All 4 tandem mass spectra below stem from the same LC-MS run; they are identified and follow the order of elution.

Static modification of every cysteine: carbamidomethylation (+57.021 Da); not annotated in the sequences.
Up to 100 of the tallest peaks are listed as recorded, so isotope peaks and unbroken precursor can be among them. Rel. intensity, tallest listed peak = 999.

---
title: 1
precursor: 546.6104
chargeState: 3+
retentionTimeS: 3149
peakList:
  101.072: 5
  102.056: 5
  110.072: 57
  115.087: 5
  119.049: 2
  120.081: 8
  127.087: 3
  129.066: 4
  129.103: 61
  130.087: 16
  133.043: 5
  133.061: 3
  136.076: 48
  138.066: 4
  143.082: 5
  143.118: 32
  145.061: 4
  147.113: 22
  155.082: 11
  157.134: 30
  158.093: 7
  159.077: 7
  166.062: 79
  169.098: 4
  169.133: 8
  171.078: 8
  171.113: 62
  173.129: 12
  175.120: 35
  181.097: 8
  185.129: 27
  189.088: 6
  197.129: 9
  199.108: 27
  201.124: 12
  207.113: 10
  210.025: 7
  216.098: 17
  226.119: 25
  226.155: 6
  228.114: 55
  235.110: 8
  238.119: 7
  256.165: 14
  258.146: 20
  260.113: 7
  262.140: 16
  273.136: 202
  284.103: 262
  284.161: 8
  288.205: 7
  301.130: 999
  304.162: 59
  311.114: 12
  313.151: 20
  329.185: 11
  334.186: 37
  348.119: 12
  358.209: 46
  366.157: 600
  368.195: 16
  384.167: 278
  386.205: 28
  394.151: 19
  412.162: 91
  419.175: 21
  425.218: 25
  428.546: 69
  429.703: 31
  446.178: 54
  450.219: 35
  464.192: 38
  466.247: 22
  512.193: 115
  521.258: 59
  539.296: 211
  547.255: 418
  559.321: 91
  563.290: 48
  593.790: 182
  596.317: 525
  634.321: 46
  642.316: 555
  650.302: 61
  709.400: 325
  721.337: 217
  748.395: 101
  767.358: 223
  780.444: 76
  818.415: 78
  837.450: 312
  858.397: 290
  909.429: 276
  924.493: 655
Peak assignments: E immonium = 102.06, H immonium = 110.07, a2 = 129.10, y1-17 = 130.09, y1 = 147.11, a3 = 226.16, y2 = 262.14, y8^2 = 429.70, y4 = 450.22, y5 = 521.26, y12^2 = 593.79, y13^2 = 642.32, y6 = 650.30, y7 = 721.34, y8 = 858.40
Potential peptides:
  GVPTPGASLHAEASTDK - 99%
Theoretical neutral mass: 1636.8057 Da
Share of listed intensity explained: 19%
Protein: Inner membrane protein (TGVEG_213670, V4Z5X1)
Protein's organism: Toxoplasma gondii
Neutral mass: 1636.809 Da

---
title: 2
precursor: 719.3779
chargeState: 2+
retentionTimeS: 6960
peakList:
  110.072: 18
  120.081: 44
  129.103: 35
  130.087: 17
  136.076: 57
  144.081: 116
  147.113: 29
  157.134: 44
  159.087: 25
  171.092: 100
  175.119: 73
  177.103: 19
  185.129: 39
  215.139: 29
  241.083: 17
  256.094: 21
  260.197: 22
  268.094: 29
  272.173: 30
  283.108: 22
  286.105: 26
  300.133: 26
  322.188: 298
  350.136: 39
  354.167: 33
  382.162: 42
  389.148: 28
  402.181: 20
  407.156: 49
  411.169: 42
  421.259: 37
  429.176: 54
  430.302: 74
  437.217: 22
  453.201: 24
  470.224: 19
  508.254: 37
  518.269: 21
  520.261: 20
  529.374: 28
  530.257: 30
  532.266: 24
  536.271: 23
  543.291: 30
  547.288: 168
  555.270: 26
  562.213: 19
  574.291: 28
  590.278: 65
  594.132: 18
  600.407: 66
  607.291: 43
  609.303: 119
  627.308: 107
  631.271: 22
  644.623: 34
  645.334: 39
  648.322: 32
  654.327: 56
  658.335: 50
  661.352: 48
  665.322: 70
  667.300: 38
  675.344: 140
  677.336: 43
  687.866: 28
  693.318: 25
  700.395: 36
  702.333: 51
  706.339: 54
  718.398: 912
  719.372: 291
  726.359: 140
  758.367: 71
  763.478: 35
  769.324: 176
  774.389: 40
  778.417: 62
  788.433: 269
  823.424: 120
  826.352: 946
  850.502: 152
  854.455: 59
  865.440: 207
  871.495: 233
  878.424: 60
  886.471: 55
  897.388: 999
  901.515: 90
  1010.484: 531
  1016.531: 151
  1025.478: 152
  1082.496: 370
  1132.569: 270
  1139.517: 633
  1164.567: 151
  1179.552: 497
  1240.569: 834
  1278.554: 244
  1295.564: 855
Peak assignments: y1-18 = 129.10, y1-17 = 130.09, Y immonium = 136.08, y1 = 147.11, a2 = 157.13, b2 = 185.13, y2 = 260.20, y4 = 430.30, y5 = 529.37, y6 = 600.41, y12^2 = 627.31, y13-17^2 = 675.34, p^2 = 719.37, y7 = 763.48, y8 = 850.50, y11-18 = 1164.57
Potential peptides:
  ALAGDCSYAVGILK - 90%
Theoretical neutral mass: 1436.7334 Da
Share of listed intensity explained: 10%
Neutral mass: 1436.741 Da

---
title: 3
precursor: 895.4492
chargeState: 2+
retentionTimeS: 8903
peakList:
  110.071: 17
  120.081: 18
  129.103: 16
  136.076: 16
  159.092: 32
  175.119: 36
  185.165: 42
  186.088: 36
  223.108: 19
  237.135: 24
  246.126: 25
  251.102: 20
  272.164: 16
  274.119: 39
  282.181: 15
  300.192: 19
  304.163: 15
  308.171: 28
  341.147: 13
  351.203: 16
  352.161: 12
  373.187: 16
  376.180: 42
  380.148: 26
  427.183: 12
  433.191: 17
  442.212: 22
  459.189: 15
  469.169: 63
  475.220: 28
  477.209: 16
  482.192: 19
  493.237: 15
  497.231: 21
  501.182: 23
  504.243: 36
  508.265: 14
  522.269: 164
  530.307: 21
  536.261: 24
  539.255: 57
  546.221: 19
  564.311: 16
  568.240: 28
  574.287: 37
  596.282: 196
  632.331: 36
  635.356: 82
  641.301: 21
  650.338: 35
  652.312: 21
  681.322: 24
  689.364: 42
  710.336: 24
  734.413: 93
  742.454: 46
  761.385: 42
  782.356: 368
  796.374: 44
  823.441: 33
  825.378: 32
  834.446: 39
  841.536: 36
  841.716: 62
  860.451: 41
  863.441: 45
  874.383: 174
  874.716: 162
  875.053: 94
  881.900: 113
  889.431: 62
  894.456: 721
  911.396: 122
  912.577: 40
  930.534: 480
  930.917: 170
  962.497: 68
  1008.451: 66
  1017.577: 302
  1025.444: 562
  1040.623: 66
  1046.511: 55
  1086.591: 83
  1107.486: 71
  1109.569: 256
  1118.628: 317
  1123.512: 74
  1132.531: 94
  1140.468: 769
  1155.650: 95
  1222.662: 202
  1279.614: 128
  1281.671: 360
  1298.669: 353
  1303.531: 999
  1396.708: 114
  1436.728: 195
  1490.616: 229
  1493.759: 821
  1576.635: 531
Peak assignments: H immonium = 110.07, F immonium = 120.08, y1 = 175.12, b4 = 469.17, b5 = 568.24, b6 = 681.32, y7 = 834.45, y8 = 962.50, y9 = 1109.57, y10 = 1222.66, y12 = 1436.73
Potential peptides:
  SEHDVLFQVTQFPSR - 90%
Theoretical neutral mass: 1788.8795 Da
Share of listed intensity explained: 8%
Protein: Chondroitin sulfate proteoglycan 4 (CSPG4, Q6UVK1)
Protein's organism: Homo sapiens
Neutral mass: 1788.884 Da
Probably co-isolated: LVSWYDNEWGYSNR, 2+, precursor 894.91. Ions: b3 = 300.19, y4 = 539.26, y5 = 596.28, y6 = 782.36, y8 = 1025.44, y9 = 1140.47, y10 = 1303.53

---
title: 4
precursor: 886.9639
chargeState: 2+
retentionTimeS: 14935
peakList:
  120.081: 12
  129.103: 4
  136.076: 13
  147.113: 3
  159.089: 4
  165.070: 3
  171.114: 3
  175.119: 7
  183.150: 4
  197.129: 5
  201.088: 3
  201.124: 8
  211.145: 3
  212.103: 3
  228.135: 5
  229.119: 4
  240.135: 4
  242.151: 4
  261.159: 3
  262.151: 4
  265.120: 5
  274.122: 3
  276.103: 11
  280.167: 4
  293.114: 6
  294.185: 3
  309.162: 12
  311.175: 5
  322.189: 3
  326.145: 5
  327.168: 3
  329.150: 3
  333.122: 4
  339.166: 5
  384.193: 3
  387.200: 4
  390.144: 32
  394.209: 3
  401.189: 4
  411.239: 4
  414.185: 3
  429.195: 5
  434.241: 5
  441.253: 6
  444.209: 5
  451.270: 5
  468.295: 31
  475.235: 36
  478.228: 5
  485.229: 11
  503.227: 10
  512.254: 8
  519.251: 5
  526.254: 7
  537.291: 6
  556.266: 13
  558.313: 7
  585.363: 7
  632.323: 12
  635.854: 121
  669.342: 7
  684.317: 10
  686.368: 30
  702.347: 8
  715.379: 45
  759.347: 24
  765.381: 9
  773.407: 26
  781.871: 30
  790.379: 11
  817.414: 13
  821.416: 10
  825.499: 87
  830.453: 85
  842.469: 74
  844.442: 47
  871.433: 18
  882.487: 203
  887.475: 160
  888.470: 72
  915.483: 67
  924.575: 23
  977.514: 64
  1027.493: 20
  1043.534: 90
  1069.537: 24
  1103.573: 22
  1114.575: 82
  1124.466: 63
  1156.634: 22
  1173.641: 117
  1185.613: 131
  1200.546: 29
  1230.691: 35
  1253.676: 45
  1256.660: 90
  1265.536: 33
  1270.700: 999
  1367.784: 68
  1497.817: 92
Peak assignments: F immonium = 120.08, W immonium = 159.09, int GL = 171.11, y1 = 175.12, int LP-28 = 183.15, int PV = 197.13, int LP = 211.15, b2-64 = 212.10, int GGL = 228.14, b2 = 276.10, b4-64 = 326.15, b3 = 333.12, b4 = 390.14, y4 = 434.24, int PPVF = 441.25, a5 = 475.24, b5 = 503.23, y11^2 = 635.85, y6-18 = 715.38, y7 = 830.45, y8 = 977.51, y10-17 = 1156.63, y10 = 1173.64, y11-17 = 1253.68, y11 = 1270.70, y14 = 1497.82
Potential peptides:
  M(+15.99)QGGLPPVFPLWTSAR - 90%
Theoretical neutral mass: 1771.9080 Da
Share of listed intensity explained: 48%
Protein: Corepressor complex CRC230 (BN1205_106750, A0A0F7V117)
Protein's organism: Toxoplasma gondii
Neutral mass: 1771.913 Da

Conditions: Organisms in this study: Homo sapiens and Toxoplasma gondii RH. Recorded for this sample: strain: RH AP2XII-1 mAID / AP2XI-2 mAID; material: infected human foreskin fibroblast cells; genotype: AP2XII-1 and AP2XI-2 conditional double knockdown (auxin-inducible degron); treatment: indole-3-acetic acid (AP2 depletion); time: 48 h; medium: DMEM with 10% fetal bovine serum. The digesting enzyme was trypsin. The experiment used Q Exactive HF as its mass spectrometer.